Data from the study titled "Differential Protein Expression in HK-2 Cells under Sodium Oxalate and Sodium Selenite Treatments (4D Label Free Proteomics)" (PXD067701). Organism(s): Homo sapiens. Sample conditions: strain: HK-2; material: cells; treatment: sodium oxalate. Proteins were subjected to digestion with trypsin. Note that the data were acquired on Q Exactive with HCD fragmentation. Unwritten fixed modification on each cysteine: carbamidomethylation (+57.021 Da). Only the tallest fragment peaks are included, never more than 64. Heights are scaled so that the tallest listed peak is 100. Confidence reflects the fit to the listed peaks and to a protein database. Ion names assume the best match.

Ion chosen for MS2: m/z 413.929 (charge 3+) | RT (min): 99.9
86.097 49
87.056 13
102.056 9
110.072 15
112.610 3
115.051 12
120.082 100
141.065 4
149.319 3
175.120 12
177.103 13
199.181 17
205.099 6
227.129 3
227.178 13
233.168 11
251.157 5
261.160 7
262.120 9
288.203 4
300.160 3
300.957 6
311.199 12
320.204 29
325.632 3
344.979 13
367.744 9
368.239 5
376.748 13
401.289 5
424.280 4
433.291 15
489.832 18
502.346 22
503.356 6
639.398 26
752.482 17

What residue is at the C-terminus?
Arginine (R).

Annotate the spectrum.
175.120 y1
288.203 y2
401.289 y3
502.346 y4
639.398 y5
320.204 y5^2
752.482 y6
376.748 y6^2
433.291 y7^2
489.832 y8^2
115.051 b2
262.120 b3
311.199 y5-H2O^2
367.744 y6-H2O^2
424.280 y7-H2O^2
87.056 a2
177.103 internal GF-CO
199.181 internal LL-CO
205.099 internal GF
227.178 internal LL
233.168 internal FL-CO
261.160 internal FL
86.097 L/I immonium
110.072 H immonium
120.082 F immonium

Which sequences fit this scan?
GGFLLLHTLLR, 99%

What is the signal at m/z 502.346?
For m/z 502.346, the assignment is y4: the last 4 residues (TLLR), charge 1+.

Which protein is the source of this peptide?
Fatty acid synthase (FASN, P49327), residues 1339 to 1349.

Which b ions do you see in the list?
b2 and b3.